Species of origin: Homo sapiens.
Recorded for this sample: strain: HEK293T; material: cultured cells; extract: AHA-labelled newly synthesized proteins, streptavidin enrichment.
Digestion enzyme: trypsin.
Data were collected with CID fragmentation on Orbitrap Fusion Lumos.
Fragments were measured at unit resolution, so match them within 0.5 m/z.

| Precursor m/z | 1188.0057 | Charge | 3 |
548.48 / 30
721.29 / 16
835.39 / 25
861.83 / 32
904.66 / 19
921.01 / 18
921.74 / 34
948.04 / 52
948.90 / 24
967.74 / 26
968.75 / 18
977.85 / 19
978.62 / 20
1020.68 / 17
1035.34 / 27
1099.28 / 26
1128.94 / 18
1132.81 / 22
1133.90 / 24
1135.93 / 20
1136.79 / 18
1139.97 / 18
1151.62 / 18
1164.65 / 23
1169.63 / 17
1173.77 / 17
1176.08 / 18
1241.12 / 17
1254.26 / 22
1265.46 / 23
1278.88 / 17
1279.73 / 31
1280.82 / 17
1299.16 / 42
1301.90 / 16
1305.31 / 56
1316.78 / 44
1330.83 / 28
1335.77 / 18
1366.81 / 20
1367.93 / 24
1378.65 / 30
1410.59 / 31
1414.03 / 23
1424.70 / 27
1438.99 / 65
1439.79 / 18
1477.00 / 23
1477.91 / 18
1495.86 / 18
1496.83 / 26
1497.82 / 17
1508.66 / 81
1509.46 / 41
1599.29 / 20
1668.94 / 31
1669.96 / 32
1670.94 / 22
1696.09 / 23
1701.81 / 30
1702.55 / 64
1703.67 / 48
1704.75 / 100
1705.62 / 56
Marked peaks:
mz,ion
548.48,y2
721.29,b8^2
861.83,y12^2
904.66,y5
921.01,b12^2
967.74,b3
968.75,b3+i
977.85,b13^2
1132.81,y7
1279.73,y8
1280.82,y8+i
1366.81,y9
1495.86,y10
1668.94,b10
1669.96,b10+i
ID: (tmtpro)-K(tmtpro)TEPATGFIDGDLIESFLDISRPK(tmtpro)
Assignment confidence: 99%
Mods: a TMTpro tag on the N-terminus, a TMTpro tag on K1 and a TMTpro tag on K24 | Elemental formula: C143[13C]21H264N32[15N]6O48 | Intensity explained: 19% | Cleavages seen: 11 of 23 | From protein: DNA damage-binding protein 1 (DDB1, Q16531) | Position in protein: 1081-1104 | Organism: Homo sapiens | Neutral mass: 3560.995 Da